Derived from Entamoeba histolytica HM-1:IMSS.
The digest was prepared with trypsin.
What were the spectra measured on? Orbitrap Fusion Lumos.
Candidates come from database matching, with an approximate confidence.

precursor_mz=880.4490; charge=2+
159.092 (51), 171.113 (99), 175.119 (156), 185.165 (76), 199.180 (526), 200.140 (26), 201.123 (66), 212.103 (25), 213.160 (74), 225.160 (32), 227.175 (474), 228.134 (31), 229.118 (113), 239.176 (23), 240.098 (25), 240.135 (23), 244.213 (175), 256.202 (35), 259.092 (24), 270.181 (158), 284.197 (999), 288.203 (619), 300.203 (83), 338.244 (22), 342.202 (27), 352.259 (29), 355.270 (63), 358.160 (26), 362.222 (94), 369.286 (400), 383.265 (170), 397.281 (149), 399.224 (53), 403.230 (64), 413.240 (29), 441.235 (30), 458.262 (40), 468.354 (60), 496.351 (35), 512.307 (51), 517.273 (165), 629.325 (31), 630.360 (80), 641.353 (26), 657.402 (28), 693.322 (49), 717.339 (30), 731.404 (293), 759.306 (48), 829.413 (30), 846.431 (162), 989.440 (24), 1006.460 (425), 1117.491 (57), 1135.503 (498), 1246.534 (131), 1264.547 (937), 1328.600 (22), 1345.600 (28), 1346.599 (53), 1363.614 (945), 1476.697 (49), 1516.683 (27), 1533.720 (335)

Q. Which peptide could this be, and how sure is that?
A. LLGIVEEC[+57.0215]DTINDLR
Confidence: confident, 99%

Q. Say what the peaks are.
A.
internal LG	171.113
y1	175.119
internal IV-CO	185.165
a2	199.180
internal IN-CO	200.140
internal VE-CO	201.123
internal IV	213.160
b2	227.175
internal IN	228.134
internal VE	229.118
a3	256.202
internal EE	259.092
internal GIV	270.181
b3	284.197
y2	288.203
internal IVE	342.202
internal VEE	358.160
a4	369.286
internal LGIV	383.265
b4	397.281
internal GIVE	399.224
y3	403.230
a5	468.354
b5	496.351
y4	517.273
y5	630.360
y6	731.404
y7	846.431
y8-NH3	989.440
y8	1006.460
y9-H2O	1117.491
y9	1135.503
y10-H2O	1246.534
y10	1264.547
y11-H2O	1345.600
y11-NH3	1346.599
y11	1363.614
y12	1476.697
y13-NH3	1516.683
y13	1533.720

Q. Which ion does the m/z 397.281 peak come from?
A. Ion b4 is the peak at m/z 397.281: the first 4 residues (LLGI), charge 1+.

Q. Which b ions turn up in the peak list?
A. b2, b3, b4 and b5.

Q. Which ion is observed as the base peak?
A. m/z 284.197, ion b3, the first 3 residues (LLG), charge 1+.